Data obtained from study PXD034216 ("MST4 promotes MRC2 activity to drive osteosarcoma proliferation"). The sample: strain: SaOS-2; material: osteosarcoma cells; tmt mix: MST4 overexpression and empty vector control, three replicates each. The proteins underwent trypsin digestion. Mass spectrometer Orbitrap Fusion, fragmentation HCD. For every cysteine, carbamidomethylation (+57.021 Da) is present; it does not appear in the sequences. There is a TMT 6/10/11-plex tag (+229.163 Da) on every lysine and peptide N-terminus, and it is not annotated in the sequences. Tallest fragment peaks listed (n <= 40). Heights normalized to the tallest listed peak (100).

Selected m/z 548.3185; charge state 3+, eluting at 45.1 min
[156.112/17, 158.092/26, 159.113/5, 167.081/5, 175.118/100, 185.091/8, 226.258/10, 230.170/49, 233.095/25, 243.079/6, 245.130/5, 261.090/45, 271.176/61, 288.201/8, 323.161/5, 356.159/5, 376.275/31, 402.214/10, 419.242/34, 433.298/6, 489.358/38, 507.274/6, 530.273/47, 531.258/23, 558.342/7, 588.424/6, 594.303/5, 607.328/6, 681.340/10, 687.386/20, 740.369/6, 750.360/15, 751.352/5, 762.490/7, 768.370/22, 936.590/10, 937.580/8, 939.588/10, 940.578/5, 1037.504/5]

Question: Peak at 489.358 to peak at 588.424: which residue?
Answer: Delta = 99.066; match: valine (V) (residue mass 99.068).

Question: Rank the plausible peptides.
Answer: YNSSSISSVLK [0.99]

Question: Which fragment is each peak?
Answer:
whole tag	230.170
y1	376.275
y2	489.358
b2	507.274
y3	588.424
b3	594.303
b4	681.340
b5-H2O	750.360
y5	762.490
b5	768.370
b8-H2O	1037.504

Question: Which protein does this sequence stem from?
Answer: RNA-binding protein FXR2 (FXR2, P51116), residues 502 to 512.

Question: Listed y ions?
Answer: y1, y2, y3 and y5.

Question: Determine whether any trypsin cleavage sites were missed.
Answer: No site was missed.

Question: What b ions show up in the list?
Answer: b2, b3, b4 and b5.